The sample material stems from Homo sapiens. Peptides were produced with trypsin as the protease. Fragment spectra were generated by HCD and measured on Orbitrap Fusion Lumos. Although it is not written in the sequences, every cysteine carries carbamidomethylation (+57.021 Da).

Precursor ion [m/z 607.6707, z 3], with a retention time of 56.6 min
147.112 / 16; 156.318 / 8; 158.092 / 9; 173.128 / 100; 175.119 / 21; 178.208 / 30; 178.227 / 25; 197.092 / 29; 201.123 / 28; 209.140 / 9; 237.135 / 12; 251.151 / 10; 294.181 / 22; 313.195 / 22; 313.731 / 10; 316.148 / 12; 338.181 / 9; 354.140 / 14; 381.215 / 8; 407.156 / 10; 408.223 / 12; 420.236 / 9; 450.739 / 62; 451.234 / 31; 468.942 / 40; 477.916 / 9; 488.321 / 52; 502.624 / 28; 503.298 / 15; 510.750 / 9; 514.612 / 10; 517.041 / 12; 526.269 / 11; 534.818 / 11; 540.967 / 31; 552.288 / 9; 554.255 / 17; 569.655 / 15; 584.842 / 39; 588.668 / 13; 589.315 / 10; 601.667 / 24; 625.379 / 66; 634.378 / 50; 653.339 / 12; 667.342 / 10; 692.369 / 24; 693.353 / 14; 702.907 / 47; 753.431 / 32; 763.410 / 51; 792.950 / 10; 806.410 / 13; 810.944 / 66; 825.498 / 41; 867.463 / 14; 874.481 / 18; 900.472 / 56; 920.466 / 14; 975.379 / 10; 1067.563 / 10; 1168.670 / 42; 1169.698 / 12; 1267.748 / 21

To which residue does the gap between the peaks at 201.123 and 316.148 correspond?
Observed 115.025, residue mass 115.027, matched to aspartate (D).

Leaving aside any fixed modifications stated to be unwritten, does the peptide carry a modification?
Yes, this peptide carries a diglycine remnant of ubiquitin on K8.

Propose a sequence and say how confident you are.
#1 SLDTHVTK(gg)SLHSIIR	99%

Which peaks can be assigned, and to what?
175.119	y1
488.321	y4
625.379	y5
313.195	y5²⁺
825.498	y7
1168.670	y9
584.842	y9²⁺
1267.748	y10
634.378	y10²⁺
702.907	y11²⁺
753.431	y12²⁺
502.624	y12³⁺
810.944	y13²⁺
540.967	y13³⁺
201.123	b2
316.148	b3
554.255	b5
667.342	b11²⁺
158.092	y1-NH3
173.128	a2
601.667	p-H2O³⁺
209.140	int HV-CO
237.135	int HV
251.151	int LH
338.181	int THV
354.140	int DTH